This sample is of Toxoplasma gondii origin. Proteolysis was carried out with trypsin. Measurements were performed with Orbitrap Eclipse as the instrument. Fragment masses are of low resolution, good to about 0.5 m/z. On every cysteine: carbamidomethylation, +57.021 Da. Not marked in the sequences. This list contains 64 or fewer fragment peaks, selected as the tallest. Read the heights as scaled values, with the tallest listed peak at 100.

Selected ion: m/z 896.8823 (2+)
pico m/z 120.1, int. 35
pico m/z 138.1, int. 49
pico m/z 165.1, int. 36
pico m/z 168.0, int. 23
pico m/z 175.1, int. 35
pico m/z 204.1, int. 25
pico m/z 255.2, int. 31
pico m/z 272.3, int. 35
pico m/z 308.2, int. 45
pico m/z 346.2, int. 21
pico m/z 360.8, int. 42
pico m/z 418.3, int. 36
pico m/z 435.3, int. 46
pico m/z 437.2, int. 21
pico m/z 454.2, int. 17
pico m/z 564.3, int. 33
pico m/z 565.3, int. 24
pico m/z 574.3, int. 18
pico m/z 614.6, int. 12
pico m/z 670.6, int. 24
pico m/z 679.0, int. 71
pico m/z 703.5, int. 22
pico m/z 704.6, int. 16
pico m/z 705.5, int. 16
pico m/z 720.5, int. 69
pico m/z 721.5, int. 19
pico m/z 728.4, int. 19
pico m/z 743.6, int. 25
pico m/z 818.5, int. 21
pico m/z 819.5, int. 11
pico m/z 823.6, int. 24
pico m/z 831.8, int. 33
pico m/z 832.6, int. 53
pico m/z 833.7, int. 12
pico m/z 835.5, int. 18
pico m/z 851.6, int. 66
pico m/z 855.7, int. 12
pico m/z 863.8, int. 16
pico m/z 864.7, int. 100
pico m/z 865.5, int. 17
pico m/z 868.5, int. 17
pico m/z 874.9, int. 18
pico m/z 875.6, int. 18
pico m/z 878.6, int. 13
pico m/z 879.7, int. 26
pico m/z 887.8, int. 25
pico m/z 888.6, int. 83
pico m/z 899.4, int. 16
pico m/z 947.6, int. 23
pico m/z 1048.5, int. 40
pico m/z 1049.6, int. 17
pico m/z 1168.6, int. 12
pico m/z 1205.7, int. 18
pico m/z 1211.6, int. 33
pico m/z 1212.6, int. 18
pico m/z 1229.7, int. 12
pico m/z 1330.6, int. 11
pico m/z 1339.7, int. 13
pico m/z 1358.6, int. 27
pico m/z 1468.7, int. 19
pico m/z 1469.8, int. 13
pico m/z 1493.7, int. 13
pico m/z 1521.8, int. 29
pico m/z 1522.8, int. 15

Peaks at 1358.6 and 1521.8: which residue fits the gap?
Gap: 163.2 | Match: tyrosine (Y) | Residue mass: 163.1

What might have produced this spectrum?
- FCEQYTEDREYPR [very high, 99%]

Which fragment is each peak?
y1 at 175.1; y2 at 272.3; y3 at 435.3; y4 at 564.3; y5 at 720.5; y6 at 835.5; y10++ at 679.0; y11++ at 743.6; y12++ at 823.6; b2 at 308.2; b3 at 437.2; b4 at 565.3; b5 at 728.4; b9 at 1229.7; b10 at 1358.6; b11 at 1521.8; y2-NH3 at 255.2; y6-NH3 at 818.5; y7-NH3 at 947.6; y8-NH3 at 1048.5; y10-NH3 at 1339.7; y11-NH3 at 1468.7; a10 at 1330.6; a11 at 1493.7; y6++ or y3-NH3 at 418.3; y9-NH3 or b9-H2O at 1211.6; prec-H2O++ at 887.8; y5 iso1 at 721.5; y6-NH3 iso1 at 819.5; y8-NH3 iso1 at 1049.6; y11-NH3 iso1 at 1469.8; b11 iso1 at 1522.8

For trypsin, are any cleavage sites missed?
1, located after R9.

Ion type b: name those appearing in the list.
b2, b3, b4, b5, b9, b10 and b11.